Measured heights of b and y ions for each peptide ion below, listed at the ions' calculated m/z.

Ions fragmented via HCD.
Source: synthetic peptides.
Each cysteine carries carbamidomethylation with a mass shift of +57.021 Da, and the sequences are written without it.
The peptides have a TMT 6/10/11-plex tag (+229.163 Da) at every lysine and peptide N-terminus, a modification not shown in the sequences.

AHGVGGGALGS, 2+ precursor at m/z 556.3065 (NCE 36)
383.214 | 1000 <b7^2+>
418.732 | 550 <b8^2+>
836.458 | 120 <b8>
354.703 | 90 <b6^2+>
495.288 | 60 <b3>
594.356 | 50 <b4>
765.421 | 50 <b7>
326.192 | 40 <b5^2+>
438.266 | 40 <b2>
163.071 | 30 <y2>
475.274 | 30 <b9^2+>
276.155 | 20 <y3>
106.050 | 10 <y1>
301.207 | 10 <b1>
503.785 | 10 <b10^2+>
651.378 | 10 <b5>
708.399 | 10 <b6>
949.542 | 10 <b9>

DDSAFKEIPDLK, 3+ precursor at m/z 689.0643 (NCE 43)
489.360 | 1000 <y2>
701.440 | 900 <y4>
626.335 | 860 <b7^2+>
460.224 | 590 <b2>
376.276 | 420 <y1>
561.813 | 340 <b6^2+>
618.293 | 300 <b4>
788.917 | 280 <b10^2+>
345.197 | 240 <b1>
765.362 | 200 <b5>
547.256 | 190 <b3>
682.877 | 180 <b8^2+>
814.524 | 130 <y5>
604.387 | 120 <y3>
943.566 | 70 <y6>
650.916 | 50 <y7^2+>
803.484 | 50 <y10^2+>
1251.662 | 50 <b7>
1122.620 | 40 <b6>
860.998 | 30 <y11^2+>
351.223 | 20 <y4^2+>
472.287 | 20 <y6^2+>
759.968 | 20 <y9^2+>
845.459 | 20 <b11^2+>

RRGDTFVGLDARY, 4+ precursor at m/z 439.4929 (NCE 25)
559.817 | 1000 <b8^2+>
524.246 | 640 <y4>
481.772 | 490 <b6^2+>
694.352 | 320 <y6>
409.219 | 270 <y3>
373.547 | 190 <b8^3+>
321.517 | 180 <b6^3+>
531.306 | 150 <b7^2+>
449.584 | 140 <b10^3+>
354.540 | 120 <b7^3+>
637.330 | 70 <y5>
238.812 | 60 <b4^3+>
272.494 | 50 <b5^3+>
357.714 | 50 <b4^2+>
616.359 | 50 <b9^2+>
319.169 | 40 <y5^2+>
473.263 | 40 <b11^3+>
262.627 | 30 <y4^2+>
338.182 | 30 <y2>
411.242 | 30 <b9^3+>
408.238 | 20 <b5^2+>
182.081 | 10 <y1>
347.680 | 10 <y6^2+>
673.873 | 10 <b10^2+>
793.420 | 10 <y7>

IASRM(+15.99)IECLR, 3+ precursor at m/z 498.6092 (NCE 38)
175.119 | 1000 <y1>
577.276 | 850 <y4>
329.216 | 650 <b4^2+>
448.234 | 550 <y3>
414.291 | 500 <b2>
690.360 | 490 <y5>
343.254 | 350 <b1>
501.323 | 330 <b3>
523.797 | 230 <b7^2+>
603.812 | 190 <b8^2+>
288.203 | 120 <y2>
459.276 | 90 <b6^2+>
402.734 | 60 <b5^2+>
660.354 | 60 <b9^2+>
576.287 | 50 <y9^2+>
837.396 | 40 <y6>
419.202 | 20 <y6^2+>

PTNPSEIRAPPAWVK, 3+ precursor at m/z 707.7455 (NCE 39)
376.276 | 1000 <y1>
633.898 | 220 <y9^2+>
562.817 | 170 <b8^2+>
542.314 | 150 <b3>
855.441 | 150 <b6>
926.566 | 140 <y6>
475.344 | 130 <y2>
463.787 | 120 <y6^2+>
661.423 | 100 <y3>
829.513 | 100 <y5>
790.462 | 60 <y12^2+>
428.271 | 50 <b2>
726.398 | 50 <b5>
732.461 | 50 <y4>
997.603 | 50 <y7>
968.525 | 40 <b7>
598.335 | 30 <b9^2+>
823.946 | 30 <b13^2+>
898.007 | 30 <y14^2+>
415.260 | 20 <y5^2+>
695.388 | 20 <b11^2+>
730.907 | 20 <b12^2+>
847.483 | 20 <y13^2+>

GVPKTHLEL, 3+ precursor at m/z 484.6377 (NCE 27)
539.842 | 1000 <b6^2+>
471.313 | 426 <b5^2+>
596.384 | 294 <b7^2+>
420.789 | 118 <b4^2+>
374.229 | 59 <y3>
261.145 | 44 <y2>
386.260 | 44 <b2>
660.906 | 44 <b8^2+>
132.102 | 29 <y1>
511.287 | 29 <y4>
533.827 | 29 <y7^2+>
612.335 | 29 <y5>